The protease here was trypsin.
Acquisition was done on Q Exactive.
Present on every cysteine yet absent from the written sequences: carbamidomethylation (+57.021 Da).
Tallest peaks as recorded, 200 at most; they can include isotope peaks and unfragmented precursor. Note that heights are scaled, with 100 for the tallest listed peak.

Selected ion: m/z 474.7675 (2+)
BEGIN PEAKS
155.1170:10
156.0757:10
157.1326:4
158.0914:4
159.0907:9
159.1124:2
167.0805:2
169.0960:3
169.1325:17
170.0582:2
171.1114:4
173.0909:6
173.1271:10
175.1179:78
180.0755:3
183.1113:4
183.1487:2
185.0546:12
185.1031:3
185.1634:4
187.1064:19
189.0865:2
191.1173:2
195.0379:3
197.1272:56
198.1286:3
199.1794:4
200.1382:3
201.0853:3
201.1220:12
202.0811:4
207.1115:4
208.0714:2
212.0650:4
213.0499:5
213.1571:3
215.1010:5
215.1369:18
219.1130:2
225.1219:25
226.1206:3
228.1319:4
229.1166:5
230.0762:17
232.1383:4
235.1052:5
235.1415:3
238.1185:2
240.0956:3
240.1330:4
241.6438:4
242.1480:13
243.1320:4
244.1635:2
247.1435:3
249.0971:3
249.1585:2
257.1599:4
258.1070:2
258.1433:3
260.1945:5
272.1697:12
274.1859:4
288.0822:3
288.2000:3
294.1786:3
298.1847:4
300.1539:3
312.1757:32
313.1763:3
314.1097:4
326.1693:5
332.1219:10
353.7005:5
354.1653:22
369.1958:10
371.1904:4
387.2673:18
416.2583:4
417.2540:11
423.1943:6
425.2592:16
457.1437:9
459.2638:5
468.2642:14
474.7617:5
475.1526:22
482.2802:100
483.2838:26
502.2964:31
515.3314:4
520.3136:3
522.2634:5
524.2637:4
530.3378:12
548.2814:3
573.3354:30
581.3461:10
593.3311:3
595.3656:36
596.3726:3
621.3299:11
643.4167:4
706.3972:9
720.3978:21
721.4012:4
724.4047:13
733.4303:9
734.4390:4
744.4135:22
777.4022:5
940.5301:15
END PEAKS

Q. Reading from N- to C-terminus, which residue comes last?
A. Residue: arginine (R).

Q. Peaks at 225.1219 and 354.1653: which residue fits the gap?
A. The step is 129.0434; glutamate (E) has residue mass 129.0426 and matches it.

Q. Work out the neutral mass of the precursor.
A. Neutral mass = 2 × (m/z − 1.00728) = 947.520 Da.

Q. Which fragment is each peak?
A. y1 +R = 175.1179 | y2 +H = 312.1757 | y3 +L = 425.2592 | y4 +G = 482.2802 | y4++ = 241.6438 | y5 +L = 595.3656 | y5++ = 298.1847 | y6 +E = 724.4047 | b2 +(pyro)-QL = 225.1219 | b3 +E = 354.1653 | b5 +LG = 524.2637 | y1-NH3 = 158.0914 | y6-H2O = 706.3972 | y6-H2O++ = 353.7005 | b2-H2O = 207.1115 | a2 = 197.1272 | a3 = 326.1693 | parent++ = 474.7617 | int LG = 171.1114 | int LE-CO = 215.1369 | int LE = 243.1320 | int ELG = 300.1539 | a2 13C = 198.1286 | y2 13C = 313.1763 | y4 13C = 483.2838 | y5 13C = 596.3726

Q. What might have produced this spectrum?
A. (pyro)-QLELGLHR
ID confidence: 0.98

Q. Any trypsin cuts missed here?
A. No, none.